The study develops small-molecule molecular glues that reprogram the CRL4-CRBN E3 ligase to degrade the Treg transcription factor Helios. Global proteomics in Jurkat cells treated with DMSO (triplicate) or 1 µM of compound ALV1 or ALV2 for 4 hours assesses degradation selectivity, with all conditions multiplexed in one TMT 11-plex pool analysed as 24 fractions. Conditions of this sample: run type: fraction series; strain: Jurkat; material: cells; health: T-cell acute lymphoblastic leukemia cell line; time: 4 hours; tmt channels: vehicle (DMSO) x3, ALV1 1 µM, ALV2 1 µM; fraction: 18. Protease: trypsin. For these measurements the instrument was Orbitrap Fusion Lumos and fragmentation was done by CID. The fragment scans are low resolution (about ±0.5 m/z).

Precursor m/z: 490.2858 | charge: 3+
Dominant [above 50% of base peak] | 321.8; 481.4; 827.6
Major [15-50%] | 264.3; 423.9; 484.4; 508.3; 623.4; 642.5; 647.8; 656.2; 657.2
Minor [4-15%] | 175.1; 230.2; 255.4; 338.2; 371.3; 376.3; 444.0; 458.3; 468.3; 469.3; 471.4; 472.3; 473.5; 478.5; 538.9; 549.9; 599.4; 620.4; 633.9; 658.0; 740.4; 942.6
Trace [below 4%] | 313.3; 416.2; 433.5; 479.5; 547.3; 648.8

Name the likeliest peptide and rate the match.
(tmt)-LQQLDDRPVR (prob. 99%)

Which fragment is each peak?
y5 2+ at 321.8 | b5 at 827.6 | y4 2+ at 264.3 | parent-H2O 3+ at 484.4 | y5 at 642.5 | b9 2+ at 647.8 | y3 at 371.3 | b6 at 942.6 | b3 at 599.4 | b2 at 471.4 | y1 at 175.1 | b7 2+ at 549.9 | y6-NH3 at 740.4

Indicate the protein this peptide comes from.
Centrosomal protein of 72 kDa (CEP72, Q9P209), residues 131 to 140.

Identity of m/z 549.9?
The annotation at m/z 549.9 is b7 2+, which stands for the first 7 residues (LQQLDDR), charge 2+.

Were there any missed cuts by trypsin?
Count: 0.

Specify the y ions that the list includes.
y1, y3, y4 and y5.